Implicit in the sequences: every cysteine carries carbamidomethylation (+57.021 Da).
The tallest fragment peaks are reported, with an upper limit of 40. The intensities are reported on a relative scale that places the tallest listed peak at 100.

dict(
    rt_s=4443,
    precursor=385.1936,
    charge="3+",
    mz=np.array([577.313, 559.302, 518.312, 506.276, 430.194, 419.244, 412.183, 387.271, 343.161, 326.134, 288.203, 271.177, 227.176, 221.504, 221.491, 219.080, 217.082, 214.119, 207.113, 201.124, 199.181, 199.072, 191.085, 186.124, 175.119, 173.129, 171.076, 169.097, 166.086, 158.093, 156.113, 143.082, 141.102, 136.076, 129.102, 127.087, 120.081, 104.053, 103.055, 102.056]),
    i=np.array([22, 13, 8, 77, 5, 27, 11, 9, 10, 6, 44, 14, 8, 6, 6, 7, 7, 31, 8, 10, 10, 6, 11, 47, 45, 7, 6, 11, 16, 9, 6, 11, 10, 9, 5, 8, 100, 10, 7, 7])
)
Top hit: NVESFASMLR
Assignment confidence: very strong, 99%
Modifications: none; Mass error: -0.7 ppm; Share of listed intensity explained: 76%; From protein: Small ribosomal subunit protein bS1m (MRPS28, Q9Y2Q9); Protein's organism: Homo sapiens; Stretches of unproven order: N1-V2
What each peak is: 102.056 [immonium E]; 104.053 [immonium M]; 120.081 [immonium F]; 158.093 [y1-NH3]; 175.119 [y1]; 186.124 [a2]; 191.085 [internal SM-CO]; 199.072 [internal ES-H2O]; 214.119 [b2]; 217.082 [internal ES]; 219.080 [internal SM]; 271.177 [y2-NH3]; 288.203 [y2]; 326.134 [b3-NH3]; 343.161 [b3]; 412.183 [b4-H2O]; 419.244 [y3]; 430.194 [b4]; 506.276 [y4]; 559.302 [y5-H2O]; 577.313 [y5]

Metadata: The material is from Homo sapiens. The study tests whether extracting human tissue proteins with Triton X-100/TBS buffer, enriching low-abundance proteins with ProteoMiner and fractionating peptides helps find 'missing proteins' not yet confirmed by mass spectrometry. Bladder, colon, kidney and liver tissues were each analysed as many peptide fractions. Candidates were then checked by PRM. Sample conditions: material: bladder tissue; method: LC-MS/MS, Q Exactive HF. Enzyme: trypsin. Method used for fragmentation: HCD.